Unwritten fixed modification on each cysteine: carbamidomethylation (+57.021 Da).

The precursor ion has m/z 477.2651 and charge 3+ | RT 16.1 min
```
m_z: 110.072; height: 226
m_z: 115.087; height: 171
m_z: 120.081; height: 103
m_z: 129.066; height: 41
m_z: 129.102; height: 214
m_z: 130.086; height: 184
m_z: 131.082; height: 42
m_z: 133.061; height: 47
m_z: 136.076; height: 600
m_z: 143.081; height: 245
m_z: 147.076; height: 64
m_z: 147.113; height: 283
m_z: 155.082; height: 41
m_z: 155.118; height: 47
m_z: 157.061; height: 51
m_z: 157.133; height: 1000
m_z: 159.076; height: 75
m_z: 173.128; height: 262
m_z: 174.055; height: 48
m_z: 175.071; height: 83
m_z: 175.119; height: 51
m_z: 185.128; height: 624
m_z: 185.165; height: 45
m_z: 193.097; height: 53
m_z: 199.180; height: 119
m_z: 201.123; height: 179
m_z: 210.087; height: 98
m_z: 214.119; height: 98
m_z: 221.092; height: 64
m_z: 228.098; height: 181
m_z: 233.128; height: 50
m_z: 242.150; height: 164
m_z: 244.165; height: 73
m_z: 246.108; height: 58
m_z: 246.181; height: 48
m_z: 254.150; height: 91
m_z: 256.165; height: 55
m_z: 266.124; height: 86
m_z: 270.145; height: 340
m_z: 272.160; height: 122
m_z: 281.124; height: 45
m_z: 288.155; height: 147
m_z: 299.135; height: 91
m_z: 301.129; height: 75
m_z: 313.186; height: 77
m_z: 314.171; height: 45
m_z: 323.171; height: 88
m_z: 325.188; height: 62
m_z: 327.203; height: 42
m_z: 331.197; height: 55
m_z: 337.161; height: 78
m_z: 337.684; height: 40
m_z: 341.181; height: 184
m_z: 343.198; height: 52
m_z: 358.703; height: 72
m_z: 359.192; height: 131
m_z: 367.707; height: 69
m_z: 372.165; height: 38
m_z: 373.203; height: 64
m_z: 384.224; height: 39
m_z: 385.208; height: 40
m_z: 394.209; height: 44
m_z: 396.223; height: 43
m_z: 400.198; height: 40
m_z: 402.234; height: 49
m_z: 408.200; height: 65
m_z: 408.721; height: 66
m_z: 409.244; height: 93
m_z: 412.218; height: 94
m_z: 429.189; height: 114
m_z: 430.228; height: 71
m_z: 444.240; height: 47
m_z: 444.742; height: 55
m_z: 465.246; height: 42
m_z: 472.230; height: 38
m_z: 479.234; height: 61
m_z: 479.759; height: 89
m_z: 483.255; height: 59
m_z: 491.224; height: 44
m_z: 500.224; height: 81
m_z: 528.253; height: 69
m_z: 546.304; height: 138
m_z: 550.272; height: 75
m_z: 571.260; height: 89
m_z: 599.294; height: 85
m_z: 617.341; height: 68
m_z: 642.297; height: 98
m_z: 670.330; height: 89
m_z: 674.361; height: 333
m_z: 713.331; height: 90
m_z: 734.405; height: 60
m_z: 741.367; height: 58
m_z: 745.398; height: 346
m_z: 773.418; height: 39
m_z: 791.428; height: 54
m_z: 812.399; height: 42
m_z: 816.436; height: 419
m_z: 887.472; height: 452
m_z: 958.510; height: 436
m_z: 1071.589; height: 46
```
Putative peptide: IASSIAAAAGAHYVK [secure]
Mods: none | Precursor error: +0.7 ppm | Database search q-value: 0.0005 | Organism: Coprothermobacter proteolyticus
Matched peaks: y1+ 147.113, y2+ 246.181, y3+ 409.244, y4+ 546.304, y5+ 617.341, y6+ 674.361, y6++ 337.684, y7+ 745.398, y7++ 373.203, y8+ 816.436, y8++ 408.721, y9+ 887.472, y9++ 444.240, y10+ 958.510, y10++ 479.759, y11+ 1071.589, b2+ 185.128, b3+ 272.160, b4+ 359.192, y1-H2O+ 129.102, y1-NH3+ 130.086, b3-H2O+ 254.150, b4-H2O+ 341.181, a2+ 157.133, a3+ 244.165, a4+ 331.197, internal AA-CO 115.087, internal AG 129.066, internal AS-CO 131.082, internal AA 143.081, internal SS-CO 147.076, internal SS-H2O 157.061, internal AS 159.076, internal SI-CO 173.128, internal SS 175.071, internal SI 201.123, internal AAA 214.119, internal ASS-H2O 228.098, internal ASS 246.108, internal IAA 256.165, internal GAH 266.124, internal SSI-H2O 270.145, internal SSI 288.155, internal HY 301.129, internal IAAA 327.203, internal AGAH 337.161, internal SIAA 343.198, internal AHY 372.165, internal HYV 400.198, internal GAHY 429.189, H immonium 110.072, Y immonium 136.076

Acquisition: Conditions of this sample: organism: SEM1b microbial consortium (Ruminiclostridium thermocellum, Coprothermobacter proteolyticus, Methanothermobacter thermautotrophicus and others); material: cells from culture; medium: spruce cellulose medium; time: 13 h. The digestion used trypsin. Mass spectrometer: Q Exactive. Fragmentation method: HCD.